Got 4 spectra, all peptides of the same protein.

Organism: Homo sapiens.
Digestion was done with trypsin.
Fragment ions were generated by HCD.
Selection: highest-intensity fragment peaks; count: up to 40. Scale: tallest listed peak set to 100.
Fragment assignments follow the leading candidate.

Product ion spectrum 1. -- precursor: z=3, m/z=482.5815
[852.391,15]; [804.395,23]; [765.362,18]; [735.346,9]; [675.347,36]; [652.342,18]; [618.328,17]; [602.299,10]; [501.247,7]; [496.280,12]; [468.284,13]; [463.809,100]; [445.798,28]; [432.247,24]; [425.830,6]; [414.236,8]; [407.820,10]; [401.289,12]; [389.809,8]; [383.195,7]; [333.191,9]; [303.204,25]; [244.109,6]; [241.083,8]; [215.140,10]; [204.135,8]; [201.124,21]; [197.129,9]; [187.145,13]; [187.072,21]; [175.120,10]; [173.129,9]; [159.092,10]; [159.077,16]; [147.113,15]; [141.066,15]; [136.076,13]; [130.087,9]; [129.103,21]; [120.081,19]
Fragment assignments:
y1-H2O 129.103
y1-NH3 130.087
y1 147.113
a2 159.077
W immonium 159.092
b2 187.072
y3 303.204
b4-H2O 383.195
y4-H2O 414.236
y4 432.247
b5-H2O 496.280
y5 618.328
y6 675.347
y7 804.395
Best hit: GEITIQEGWEGVK, 99%

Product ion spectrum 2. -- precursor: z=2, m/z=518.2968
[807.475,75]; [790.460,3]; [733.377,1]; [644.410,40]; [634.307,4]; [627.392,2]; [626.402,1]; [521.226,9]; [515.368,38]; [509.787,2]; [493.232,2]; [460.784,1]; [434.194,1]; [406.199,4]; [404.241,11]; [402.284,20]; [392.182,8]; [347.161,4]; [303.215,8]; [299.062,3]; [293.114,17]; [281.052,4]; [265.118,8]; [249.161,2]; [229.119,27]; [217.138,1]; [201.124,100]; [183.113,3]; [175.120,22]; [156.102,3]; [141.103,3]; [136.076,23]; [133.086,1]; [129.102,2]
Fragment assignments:
Y immonium 136.076
y1 175.120
a2 201.124
b2 229.119
YE-CO internal 265.118
YE internal 293.114
y2 303.215
b3 392.182
y3 402.284
y6++ 404.241
IYE internal 406.199
y7++ 460.784
a4 493.232
precursor-NH3++ 509.787
y4 515.368
b4 521.226
y5-H2O 626.402
b5 634.307
y5 644.410
b6 733.377
y6 807.475
Best hit: DIYELVKR, 99%

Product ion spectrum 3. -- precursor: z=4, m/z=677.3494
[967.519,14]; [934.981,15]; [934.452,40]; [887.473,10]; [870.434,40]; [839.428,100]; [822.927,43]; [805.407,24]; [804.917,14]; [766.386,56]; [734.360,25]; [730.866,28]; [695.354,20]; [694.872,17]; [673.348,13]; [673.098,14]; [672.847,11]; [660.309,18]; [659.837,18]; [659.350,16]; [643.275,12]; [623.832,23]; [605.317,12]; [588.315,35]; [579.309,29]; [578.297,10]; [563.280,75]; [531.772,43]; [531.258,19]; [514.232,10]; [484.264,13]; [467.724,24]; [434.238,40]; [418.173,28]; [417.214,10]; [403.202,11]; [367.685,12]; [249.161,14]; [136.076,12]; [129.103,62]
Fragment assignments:
Y immonium 136.076
b6++ 367.685
b7++ 403.202
y4-NH3 417.214
y4 434.238
b8++ 467.724
y8++ 484.264
b9++ 531.772
y5 563.280
y10++ 578.297
b10-H2O++ 579.309
b10++ 588.315
b5 605.317
b11++ 623.832
b12++ 659.350
precursor-H2O++++ 672.847
precursor-NH3++++ 673.098
precursor-NH3++++ 13C 673.348
b13++ 694.872
y12++ 695.354
y13++ 730.866
b6 734.360
y14++ 766.386
b15++ 804.917
y15++ 822.927
y7 839.428
b16++ 870.434
y8 967.519
Best hit: [-17.0265]-QVTRHEAEKLAAAYGMKYIETSAR, 99%

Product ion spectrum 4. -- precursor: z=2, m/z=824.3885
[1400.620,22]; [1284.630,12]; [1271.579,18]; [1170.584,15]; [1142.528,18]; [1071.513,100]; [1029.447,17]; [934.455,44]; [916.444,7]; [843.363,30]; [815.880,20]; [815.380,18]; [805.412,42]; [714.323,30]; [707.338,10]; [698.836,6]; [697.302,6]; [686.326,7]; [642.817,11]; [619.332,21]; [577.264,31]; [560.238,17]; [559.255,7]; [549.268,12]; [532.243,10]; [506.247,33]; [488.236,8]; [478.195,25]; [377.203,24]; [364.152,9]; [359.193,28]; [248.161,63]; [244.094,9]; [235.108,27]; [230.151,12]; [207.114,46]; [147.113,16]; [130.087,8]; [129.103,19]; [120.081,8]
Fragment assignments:
F immonium 120.081
y1-H2O 129.103
y1-NH3 130.087
y1 147.113
a2 207.114
y2-H2O 230.151
b2 235.108
Q[+0.9840]N internal 244.094
y2 248.161
y3-H2O 359.193
b3 364.152
y3 377.203
b4 478.195
y4-H2O 488.236
y4 506.247
a5 549.268
b5-H2O 559.255
b5-NH3 560.238
b5 577.264
y5 619.332
y10++ 642.817
a6 686.326
b6-NH3 697.302
y11++ 707.338
b6 714.323
y6 805.412
precursor-H2O++ 815.380
precursor-NH3++ 815.880
b7 843.363
y7-H2O 916.444
y7 934.455
b8 1029.447
y8 1071.513
b9 1142.528
y9 1170.584
b10 1271.579
y10 1284.630
b11 1400.620
Best hit: SFQ[+0.9840]NVHEWLEETK, 99%

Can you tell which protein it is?
Ras-related protein Rab-39B (RAB39B, Q96DA2).

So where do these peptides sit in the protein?
SFQNVHEWLEETK (96-108), QVTRHEAEKLAAAYGMKYIETSAR (132-155), DIYELVKR (170-177), GEITIQEGWEGVK (178-190).

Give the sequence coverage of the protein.
Sequence coverage is 27% (58 of 213 residues).